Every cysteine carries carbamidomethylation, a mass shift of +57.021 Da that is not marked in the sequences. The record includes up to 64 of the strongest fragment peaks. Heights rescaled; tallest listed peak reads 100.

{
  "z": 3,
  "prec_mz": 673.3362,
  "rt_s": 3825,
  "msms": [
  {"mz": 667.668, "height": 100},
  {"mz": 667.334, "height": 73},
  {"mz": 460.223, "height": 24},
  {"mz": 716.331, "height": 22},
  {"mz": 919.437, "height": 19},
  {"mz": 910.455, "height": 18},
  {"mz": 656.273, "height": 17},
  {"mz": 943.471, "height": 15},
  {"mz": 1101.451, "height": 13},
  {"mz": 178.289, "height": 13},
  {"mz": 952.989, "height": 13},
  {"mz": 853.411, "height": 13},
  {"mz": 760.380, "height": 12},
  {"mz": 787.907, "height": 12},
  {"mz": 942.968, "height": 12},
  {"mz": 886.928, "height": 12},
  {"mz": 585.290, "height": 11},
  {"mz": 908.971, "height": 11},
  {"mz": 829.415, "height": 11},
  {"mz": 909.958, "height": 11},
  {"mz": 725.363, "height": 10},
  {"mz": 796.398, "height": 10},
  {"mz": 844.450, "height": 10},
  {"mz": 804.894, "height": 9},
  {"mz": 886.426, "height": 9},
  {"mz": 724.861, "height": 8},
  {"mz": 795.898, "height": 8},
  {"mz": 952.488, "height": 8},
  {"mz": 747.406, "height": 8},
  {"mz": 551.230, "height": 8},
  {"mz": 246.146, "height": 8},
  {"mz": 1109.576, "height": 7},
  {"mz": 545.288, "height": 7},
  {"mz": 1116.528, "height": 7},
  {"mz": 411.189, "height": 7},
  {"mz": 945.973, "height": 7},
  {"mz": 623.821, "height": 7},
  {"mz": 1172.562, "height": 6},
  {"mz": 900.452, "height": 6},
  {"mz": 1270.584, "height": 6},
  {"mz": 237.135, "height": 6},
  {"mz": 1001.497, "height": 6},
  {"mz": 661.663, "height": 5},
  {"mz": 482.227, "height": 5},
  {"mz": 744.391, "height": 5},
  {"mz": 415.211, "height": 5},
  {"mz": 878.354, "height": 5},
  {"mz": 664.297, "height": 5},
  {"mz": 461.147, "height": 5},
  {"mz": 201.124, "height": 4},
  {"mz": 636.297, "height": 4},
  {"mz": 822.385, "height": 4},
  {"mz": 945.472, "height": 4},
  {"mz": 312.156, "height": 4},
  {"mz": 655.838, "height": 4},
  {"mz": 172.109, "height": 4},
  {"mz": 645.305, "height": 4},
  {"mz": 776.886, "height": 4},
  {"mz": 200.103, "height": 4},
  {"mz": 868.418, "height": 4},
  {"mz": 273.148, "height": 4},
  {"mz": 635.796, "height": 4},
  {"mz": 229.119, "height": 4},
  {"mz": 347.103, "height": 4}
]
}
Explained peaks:
* 585.29 = y5
* 716.33 = y6 +M
* 829.42 = y7 +I
* 415.21 = y7 2+
* 900.45 = y8 +A
* 1001.50 = y9 +T
* 1116.53 = y10 +D
* 724.86 = y13 2+ +GFK
* 760.38 = y14 2+ +A
* 795.90 = y15 2+ +A
* 853.41 = y16 2+ +D
* 909.96 = y17 2+ +L
* 945.47 = y18 2+ +A
* 200.10 = b2 +QA
* 411.19 = b4-NH3
* 482.23 = b5-NH3
* 1172.56 = b12-NH3
* 172.11 = a2
* 667.33 = precursor-H2O 3+
* 667.67 = precursor-NH3 3+
* 201.12 = LD-CO internal
* 229.12 = LD internal
* 725.36 = y13 2+ M+1
* 796.40 = y15 2+ M+1
* 910.46 = y17 2+ M+1
* 945.97 = y18 2+ M+1
Likeliest peptide: QALDAAGFKDTAIMSYSTK - 0.99
Modified residues: none | Chemical formula: C88H140N22O30S | Explained intensity: 54% | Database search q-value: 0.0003 | Measured neutral mass: 2016.987 Da | Residues the ladder does not order: G7-K9, S15-K19

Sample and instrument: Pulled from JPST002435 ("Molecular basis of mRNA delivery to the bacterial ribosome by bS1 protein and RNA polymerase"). Sample organism: Escherichia coli. The sample: fraction: peptide SEC fraction 10. The protein sample was treated with trypsin for digestion. Instrument: Orbitrap Fusion Lumos; fragmentation: HCD.